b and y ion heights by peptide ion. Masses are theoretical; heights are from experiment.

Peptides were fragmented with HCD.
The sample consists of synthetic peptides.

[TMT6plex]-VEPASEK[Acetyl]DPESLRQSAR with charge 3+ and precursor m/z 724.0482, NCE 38
175.119	10	y1+
329.239	8	b1+
333.188	1	y3+
409.236	7	y7++
458.281	17	b2+
461.247	3	y4+
522.283	100	y9++
626.371	4	b4+
664.849	1	y11++
713.403	4	b5+
842.446	4	b6+
856.932	4	y15++
1012.551	1	b7+
1043.559	3	y9+
1127.578	11	b8+

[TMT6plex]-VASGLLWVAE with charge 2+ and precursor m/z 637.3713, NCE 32
148.060	7	y1+
219.098	9	y2+
318.166	2	y3+
329.239	1	b1+
400.276	1	b2+
544.329	6	b4+
657.413	32	b5+
770.497	100	b6+
956.577	30	b7+
1055.645	5	b8+
1126.682	1	b9+

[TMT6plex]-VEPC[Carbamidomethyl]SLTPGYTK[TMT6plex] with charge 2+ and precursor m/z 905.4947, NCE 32
329.239	33	b1+
376.276	20	y1+
458.281	86	b2+
477.323	17	y2+
555.334	3	b3+
640.387	6	y3+
676.858	3	y10++
697.408	5	y4+
715.365	6	b4+
741.379	1	y11++
794.461	100	y5+
802.397	10	b5+
895.509	23	y6+
915.481	17	b6+
1008.593	6	y7+
1016.528	33	b7+
1095.625	7	y8+
1170.603	3	b9+
1255.655	3	y9+
1333.666	4	b10+
1352.708	39	y10+
1434.714	3	b11+
1481.751	10	y11+

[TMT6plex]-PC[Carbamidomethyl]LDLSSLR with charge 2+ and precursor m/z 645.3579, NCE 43
175.119	100	y1+
288.203	9	y2+
375.235	5	y3+
462.267	6	y4+
487.254	20	b2+
575.351	62	y5+
600.338	11	b3+
690.378	4	y6+
715.365	58	b4+
828.449	12	b5+
915.481	8	b6+
963.493	4	y8+
1002.513	4	b7+

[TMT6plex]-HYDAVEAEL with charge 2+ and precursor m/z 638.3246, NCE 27
132.102	5	y1+
261.145	8	y2+
332.182	7	y3+
358.682	33	b4++
367.229	3	b1+
408.216	30	b5++
461.224	4	y4+
472.737	100	b6++
508.256	71	b7++
530.292	4	b2+
572.777	24	b8++
645.319	12	b3+
716.357	27	b4+
815.425	38	b5+
944.468	30	b6+
1015.505	24	b7+
1144.547	6	b8+

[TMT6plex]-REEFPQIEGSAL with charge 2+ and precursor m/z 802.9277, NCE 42
132.102	15	y1+
203.139	15	y2+
290.171	1	y3+
386.271	11	b1+
508.772	100	b6++
515.314	7	b2+
565.314	13	b7++
629.835	15	b8++
644.357	21	b3+
658.346	10	b9++
701.862	3	b10++
791.425	11	b4+
888.478	3	b5+
1016.536	19	b6+
1129.620	1	b7+
1258.663	2	b8+
1315.684	1	b9+

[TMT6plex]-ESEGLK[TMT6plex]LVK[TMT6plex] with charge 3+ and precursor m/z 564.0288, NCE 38
359.213	63	b1+
376.276	93	y1+
446.245	20	b2+
473.347	29	y4++
475.344	53	y2+
529.889	9	y5++
551.829	88	b6++
558.399	100	y6++
575.287	48	b3+
588.428	52	y3+
608.371	63	b7++
622.921	22	y7++
632.309	20	b4+
657.905	56	b8++
666.437	82	y8++
745.393	17	b5+
945.686	4	y4+

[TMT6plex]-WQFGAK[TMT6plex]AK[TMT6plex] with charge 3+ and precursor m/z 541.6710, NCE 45
376.276	100	y1+
402.789	6	y3++
416.250	86	b1+
438.308	5	y4++
447.313	79	y2+
466.818	21	y5++
540.352	31	y6++
544.308	82	b2+
588.850	10	b6++
604.382	28	y7++
624.369	3	b7++
691.377	29	b3+
748.398	33	b4+
804.571	7	y3+
819.435	29	b5+
932.629	26	y5+
1079.698	20	y6+
1207.756	5	y7+

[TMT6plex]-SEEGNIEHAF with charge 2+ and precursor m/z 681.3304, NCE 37
166.086	5	y1+
237.123	2	y2+
317.202	3	b1+
374.182	10	y3+
446.245	7	b2+
563.272	16	b8++
575.287	11	b3+
598.791	4	b9++
632.309	14	b4+
730.352	1	y6+
746.352	100	b5+
859.436	44	b6+
988.478	94	b7+

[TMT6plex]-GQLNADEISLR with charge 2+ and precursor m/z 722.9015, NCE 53
175.119	89	y1+
287.192	61	b1+
288.203	13	y2+
375.235	9	y3+
415.250	100	b2+
488.319	11	y4+
528.334	26	b3+
617.362	8	y5+
642.377	28	b4+
713.414	6	b5+
828.441	22	b6+
957.484	2	b7+

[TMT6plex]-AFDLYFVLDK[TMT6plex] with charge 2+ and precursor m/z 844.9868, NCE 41
301.207	29	b1+
376.276	50	y1+
448.276	12	b2+
491.303	17	y2+
563.303	100	b3+
604.387	14	y3+
676.387	34	b4+
703.455	9	y4+
839.450	32	b5+
850.524	8	y5+
986.518	18	b6+
1013.587	4	y6+
1085.587	6	b7+
1126.671	3	y7+
1198.671	1	b8+
1241.698	1	y8+
1313.698	2	b9+

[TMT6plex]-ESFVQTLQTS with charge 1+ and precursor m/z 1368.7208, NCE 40
359.213	64	b1+
446.245	100	b2+
593.313	95	b3+
692.382	41	b4+
820.440	30	b5+
921.488	5	b6+